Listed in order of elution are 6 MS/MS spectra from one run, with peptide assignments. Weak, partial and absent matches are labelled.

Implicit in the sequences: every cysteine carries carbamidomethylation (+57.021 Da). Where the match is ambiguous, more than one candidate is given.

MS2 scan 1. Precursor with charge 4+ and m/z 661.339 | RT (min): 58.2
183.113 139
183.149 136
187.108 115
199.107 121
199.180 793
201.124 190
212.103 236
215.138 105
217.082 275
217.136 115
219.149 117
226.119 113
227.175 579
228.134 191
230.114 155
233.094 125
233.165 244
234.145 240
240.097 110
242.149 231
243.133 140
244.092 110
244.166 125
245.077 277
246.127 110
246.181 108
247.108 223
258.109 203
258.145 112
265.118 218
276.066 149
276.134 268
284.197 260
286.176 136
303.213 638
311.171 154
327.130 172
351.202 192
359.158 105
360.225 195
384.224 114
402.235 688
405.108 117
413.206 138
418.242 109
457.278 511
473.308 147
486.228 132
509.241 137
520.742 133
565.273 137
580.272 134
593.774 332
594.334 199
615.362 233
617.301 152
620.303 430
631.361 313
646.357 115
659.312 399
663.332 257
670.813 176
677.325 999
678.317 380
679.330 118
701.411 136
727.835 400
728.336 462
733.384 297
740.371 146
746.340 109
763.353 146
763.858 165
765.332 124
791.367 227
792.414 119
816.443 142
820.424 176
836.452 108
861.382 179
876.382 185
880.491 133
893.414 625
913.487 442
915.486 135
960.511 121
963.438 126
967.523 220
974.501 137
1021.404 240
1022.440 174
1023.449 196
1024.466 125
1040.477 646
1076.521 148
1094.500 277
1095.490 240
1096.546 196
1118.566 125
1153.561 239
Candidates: unassigned

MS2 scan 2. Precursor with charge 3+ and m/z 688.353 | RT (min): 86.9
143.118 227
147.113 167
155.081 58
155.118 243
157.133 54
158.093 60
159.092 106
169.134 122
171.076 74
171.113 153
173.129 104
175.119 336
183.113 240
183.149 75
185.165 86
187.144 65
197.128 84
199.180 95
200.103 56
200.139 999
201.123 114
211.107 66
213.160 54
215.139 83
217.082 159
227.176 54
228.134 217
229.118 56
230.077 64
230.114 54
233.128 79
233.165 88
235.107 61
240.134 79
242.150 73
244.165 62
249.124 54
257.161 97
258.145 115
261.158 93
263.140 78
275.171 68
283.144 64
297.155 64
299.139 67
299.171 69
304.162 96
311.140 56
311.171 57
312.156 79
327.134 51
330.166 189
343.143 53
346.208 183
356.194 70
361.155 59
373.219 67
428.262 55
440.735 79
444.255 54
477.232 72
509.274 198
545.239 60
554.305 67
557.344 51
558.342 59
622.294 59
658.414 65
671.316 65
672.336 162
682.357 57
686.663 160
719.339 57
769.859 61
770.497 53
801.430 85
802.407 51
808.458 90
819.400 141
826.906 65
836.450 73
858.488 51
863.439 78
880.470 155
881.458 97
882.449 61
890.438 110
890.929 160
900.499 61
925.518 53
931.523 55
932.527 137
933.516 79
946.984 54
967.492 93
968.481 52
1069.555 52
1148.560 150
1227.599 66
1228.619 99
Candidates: no reliable match

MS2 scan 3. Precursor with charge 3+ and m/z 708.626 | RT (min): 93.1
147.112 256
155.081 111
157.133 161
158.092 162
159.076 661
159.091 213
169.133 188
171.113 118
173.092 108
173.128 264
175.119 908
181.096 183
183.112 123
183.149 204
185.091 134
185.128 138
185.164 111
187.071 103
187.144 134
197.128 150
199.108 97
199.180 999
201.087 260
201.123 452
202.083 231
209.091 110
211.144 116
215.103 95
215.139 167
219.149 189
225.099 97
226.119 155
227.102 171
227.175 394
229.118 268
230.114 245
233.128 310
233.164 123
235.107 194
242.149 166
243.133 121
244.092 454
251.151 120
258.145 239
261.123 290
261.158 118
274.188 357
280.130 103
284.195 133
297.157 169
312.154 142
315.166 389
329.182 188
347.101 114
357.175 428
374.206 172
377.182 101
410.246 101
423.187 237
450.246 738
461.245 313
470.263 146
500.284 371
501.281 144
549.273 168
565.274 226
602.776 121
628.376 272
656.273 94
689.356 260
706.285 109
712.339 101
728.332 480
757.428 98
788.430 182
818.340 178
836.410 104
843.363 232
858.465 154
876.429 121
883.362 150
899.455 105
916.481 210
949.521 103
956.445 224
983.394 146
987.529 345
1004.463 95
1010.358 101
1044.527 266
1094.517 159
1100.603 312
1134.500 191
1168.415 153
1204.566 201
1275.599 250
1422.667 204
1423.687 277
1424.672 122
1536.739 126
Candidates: {"SAAEMYGSSFDLDYDFQR plus a sodium ion in place of a proton (+21.982 Da), site not determined": "90%"}
Matched peaks:
175.119	y1
450.246	y3
565.274	y4
728.332	y5
843.363	y6
956.445	y7
883.362	y14++
983.394	y16++
159.076	b2
230.114	b3
1168.415	b11
158.092	y1-NH3

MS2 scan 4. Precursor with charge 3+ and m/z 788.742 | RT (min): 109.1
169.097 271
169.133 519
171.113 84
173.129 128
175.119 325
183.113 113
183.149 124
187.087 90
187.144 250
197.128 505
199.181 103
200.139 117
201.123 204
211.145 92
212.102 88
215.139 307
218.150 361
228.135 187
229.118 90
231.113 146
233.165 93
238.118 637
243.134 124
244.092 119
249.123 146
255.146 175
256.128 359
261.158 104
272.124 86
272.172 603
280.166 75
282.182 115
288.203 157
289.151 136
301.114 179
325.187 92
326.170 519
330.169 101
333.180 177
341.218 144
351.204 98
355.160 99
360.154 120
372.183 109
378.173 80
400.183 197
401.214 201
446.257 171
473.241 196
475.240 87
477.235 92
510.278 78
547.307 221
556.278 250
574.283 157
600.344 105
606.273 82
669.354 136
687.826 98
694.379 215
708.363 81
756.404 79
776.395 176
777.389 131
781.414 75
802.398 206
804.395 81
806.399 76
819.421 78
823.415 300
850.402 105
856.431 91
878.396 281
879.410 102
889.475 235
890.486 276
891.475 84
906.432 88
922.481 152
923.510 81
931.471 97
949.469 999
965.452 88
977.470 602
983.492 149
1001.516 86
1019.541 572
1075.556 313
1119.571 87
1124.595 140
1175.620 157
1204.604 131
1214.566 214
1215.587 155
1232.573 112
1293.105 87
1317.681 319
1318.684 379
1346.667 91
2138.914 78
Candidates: {"TIYGDLKVGDQVWLFIDEPR": "90%"}
PTMs: none; Cleavages seen: 7 of 19; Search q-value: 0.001; Cleavage: one end was not made by the enzyme
Matched peaks:
175.119	y1
272.172	y2
401.214	y3
776.395	y6
889.475	y7
1075.556	y8
215.139	b2
255.146	y2-NH3
197.128	b2-H2O
187.144	a2

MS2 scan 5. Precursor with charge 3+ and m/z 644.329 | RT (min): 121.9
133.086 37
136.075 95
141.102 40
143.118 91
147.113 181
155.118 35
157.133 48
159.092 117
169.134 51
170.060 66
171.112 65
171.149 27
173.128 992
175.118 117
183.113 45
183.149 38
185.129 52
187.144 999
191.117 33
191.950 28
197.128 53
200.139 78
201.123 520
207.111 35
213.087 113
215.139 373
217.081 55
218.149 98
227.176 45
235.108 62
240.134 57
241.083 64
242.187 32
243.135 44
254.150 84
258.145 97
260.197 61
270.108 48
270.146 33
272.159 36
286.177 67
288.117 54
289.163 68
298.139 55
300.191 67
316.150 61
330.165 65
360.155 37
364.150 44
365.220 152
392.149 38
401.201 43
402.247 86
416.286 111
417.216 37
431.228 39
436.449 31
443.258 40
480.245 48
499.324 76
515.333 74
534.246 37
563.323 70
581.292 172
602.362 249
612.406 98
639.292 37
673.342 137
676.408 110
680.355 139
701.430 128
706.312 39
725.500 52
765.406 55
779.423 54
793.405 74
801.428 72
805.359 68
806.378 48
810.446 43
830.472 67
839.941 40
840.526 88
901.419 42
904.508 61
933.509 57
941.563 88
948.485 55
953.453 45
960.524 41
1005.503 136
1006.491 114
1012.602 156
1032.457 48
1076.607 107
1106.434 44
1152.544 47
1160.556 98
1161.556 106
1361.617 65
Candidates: {"SLVASLAEPDFVVTDFAK plus a sodium ion in place of a proton (+21.982 Da), site not determined": "90%"}
Matched peaks:
147.113	y1
218.149	y2
365.220	y3
183.113	y3++
480.245	y4
581.292	y5
680.355	y6
779.423	y7
1160.556	y10
201.123	b2
300.191	b3
1152.544	b11
200.139	y2-H2O
173.128	a2
240.134	int(VAS-H2O)
254.150	int(ASL-H2O)
258.145	int(VAS)
272.159	int(ASL)
298.139	int(AEP)
316.150	int(VTD)
364.150	int(TDF)
401.201	int(SLAE)
1161.556	y10 iso1

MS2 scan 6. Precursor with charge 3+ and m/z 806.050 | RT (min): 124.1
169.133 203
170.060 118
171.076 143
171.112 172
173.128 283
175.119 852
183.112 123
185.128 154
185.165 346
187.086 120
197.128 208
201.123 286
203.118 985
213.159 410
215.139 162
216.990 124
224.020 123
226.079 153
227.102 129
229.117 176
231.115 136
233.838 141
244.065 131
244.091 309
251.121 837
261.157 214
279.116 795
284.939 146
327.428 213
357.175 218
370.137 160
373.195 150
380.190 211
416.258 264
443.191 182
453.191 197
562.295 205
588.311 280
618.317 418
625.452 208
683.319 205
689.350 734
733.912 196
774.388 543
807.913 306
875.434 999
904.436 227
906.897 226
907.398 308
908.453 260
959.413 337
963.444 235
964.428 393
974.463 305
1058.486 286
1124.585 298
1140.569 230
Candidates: {"FMLVLASNQPEQFDWAINDR, carrying a sodium ion in place of a proton (+21.982 Da) at an undetermined site": "40%"}
Matched peaks:
175.119	y1
588.311	y5
774.388	y6
906.897	y15++
963.444	y16++
279.116	b2
251.121	a2
907.398	y15++ iso1

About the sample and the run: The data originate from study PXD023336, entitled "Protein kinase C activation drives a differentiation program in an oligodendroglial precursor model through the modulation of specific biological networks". organism=Homo sapiens. Conditions of this sample: strain: MO3.13 oligodendroglial cell line; material: cells; treatment: untreated control; medium: DMEM high glucose with 10% FBS. Digestion enzyme: trypsin. Which instrument and fragmentation? Q Exactive and HCD.